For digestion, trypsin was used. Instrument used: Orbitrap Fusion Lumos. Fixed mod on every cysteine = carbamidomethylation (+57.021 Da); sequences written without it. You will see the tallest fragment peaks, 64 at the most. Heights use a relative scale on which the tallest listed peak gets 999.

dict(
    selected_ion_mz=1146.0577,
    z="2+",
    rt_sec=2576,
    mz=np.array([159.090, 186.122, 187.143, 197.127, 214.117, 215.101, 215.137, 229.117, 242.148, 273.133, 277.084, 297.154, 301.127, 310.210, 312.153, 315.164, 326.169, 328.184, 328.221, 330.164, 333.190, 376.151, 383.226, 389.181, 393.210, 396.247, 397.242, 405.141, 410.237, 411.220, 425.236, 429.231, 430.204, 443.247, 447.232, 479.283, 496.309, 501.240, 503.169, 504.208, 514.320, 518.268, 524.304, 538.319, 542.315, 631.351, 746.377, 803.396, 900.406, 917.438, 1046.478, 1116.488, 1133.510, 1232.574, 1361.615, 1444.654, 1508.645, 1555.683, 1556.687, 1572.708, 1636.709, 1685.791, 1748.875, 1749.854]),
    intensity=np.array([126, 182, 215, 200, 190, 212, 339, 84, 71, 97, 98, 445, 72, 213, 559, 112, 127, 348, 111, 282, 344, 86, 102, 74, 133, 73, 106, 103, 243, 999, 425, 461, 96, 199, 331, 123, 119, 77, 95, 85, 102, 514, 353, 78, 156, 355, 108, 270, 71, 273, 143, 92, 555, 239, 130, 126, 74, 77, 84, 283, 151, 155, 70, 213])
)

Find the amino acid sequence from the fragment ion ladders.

Neutral mass 2290.101 Da (precursor m/z 1146.0577, 2+).

The y series goes from the C-terminus, and its starting value is water plus a proton (19.018):
y2 333.190: +314.172 = a gap, perhaps K + W
y3 447.232: +114.042 = N
y4 518.268: +71.036 = A
y5 631.351: +113.083 = L/I
y6 746.377: +115.026 = D
y7 803.396: +57.019 = G
y8 917.438: +114.042 = N
y9 1046.478: +129.040 = E
y10 1133.510: +87.032 = S
y11 1232.574: +99.064 = V
y12 1361.615: +129.041 = E
y13 1508.645: +147.030 = M(+15.99)
y? 1636.709: +128.064 = a gap, perhaps Q, or A + G
Taking the last y ion from MH+ leaves 654.40 = an open gap

b ladder from the N-terminus, baseline proton = 1.007:
b2 215.101: +214.094 = a gap, perhaps D + V
b3 328.184: +113.083 = L/I
b4 429.231: +101.047 = T
b5 542.315: +113.084 = L/I

Given the precursor mass, the b ion at 542.315 and the y ion at 1636.709 break bonds that are 113.09 apart: L/I

Partial sequence: <gap 214.094>LTLL<gap 128.064>M[Oxidation]EVSENGDLAN<gap 314.172>. Each L may be isoleucine.

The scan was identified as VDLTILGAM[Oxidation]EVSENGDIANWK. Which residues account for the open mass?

214.094 Da is VD, whose residues add up to 214.095.
128.064 Da is GA, whose residues add up to 128.059.
314.172 Da is WK, whose residues add up to 314.174.
The peptide's calculated mass is 2290.115 Da.

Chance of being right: 99%
Fragment annotation: 159.090 -> imm W, 187.143 -> internal-LT-CO, 197.127 -> internal-LT-H2O, 215.101 -> b2, 215.137 -> internal-LT, 229.117 -> internal-DL, 242.148 -> internal-LGA, 273.133 -> internal-NW-CO, 277.084 -> internal-M[Oxidation]E, 301.127 -> internal-NW, 310.210 -> internal-LTI-H2O, 312.153 -> internal-DLT-H2O, 328.184 -> b3, 328.221 -> internal-LTI, 330.164 -> internal-DLT, 333.190 -> y2, 376.151 -> internal-M[Oxidation]EV, 389.181 -> internal-LGAM[Oxidation], 405.141 -> internal-GAM[Oxidation]E, 411.220 -> b4-H2O, 429.231 -> b4, 430.204 -> y3-NH3, 443.247 -> internal-DLTI, 447.232 -> y3, 501.240 -> y4-NH3, 514.320 -> a5, 518.268 -> y4, 524.304 -> b5-H2O, 542.315 -> b5, 631.351 -> y5, 746.377 -> y6, 803.396 -> y7, 900.406 -> y8-NH3, 917.438 -> y8, 1046.478 -> y9, 1116.488 -> y10-NH3, 1133.510 -> y10, 1232.574 -> y11, 1361.615 -> y12, 1444.654 -> y13-CH4SO, 1508.645 -> y13, 1572.708 -> y15-CH4SO, 1636.709 -> y15, 1685.791 -> y16-CH4SO